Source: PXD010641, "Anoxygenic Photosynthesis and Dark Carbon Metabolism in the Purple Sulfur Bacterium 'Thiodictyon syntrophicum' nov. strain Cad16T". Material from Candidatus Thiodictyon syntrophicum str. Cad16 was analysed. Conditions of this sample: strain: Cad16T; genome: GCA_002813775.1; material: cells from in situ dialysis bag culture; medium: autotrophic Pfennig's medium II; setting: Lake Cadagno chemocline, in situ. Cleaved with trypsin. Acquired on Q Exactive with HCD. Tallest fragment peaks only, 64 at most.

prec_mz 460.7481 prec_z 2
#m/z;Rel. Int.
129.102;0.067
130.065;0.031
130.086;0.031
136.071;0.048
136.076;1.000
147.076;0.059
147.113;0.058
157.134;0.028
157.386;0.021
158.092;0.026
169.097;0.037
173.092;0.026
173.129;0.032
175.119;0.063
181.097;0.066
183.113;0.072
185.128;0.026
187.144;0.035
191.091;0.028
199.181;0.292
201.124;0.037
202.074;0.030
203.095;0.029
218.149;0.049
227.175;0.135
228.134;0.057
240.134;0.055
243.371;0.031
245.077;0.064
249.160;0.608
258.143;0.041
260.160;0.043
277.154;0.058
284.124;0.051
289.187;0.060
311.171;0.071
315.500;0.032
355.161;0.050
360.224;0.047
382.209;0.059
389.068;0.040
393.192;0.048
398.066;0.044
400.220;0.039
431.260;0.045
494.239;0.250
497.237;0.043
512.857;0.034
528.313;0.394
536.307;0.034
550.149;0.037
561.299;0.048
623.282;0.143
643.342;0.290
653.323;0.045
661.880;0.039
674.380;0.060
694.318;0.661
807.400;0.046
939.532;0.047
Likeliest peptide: LLAETSMR, very high
Modified residues: none; Formula: C38H69N11O13S; Monoisotopic mass: 919.4797 Da; Mass error: +2.1 ppm; Matched intensity: 28%; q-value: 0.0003; Protein's organism: Candidatus Thiodictyon; Observed mass: 919.482 Da; Stretches of unproven order: S6-M7
Peak assignments: 175.119 -> y1+, 393.192 -> y3+, 494.239 -> y4+, 623.282 -> y5+, 694.318 -> y6+, 807.400 -> y7+, 227.175 -> b2+, 158.092 -> y1-NH3+, 199.181 -> a2+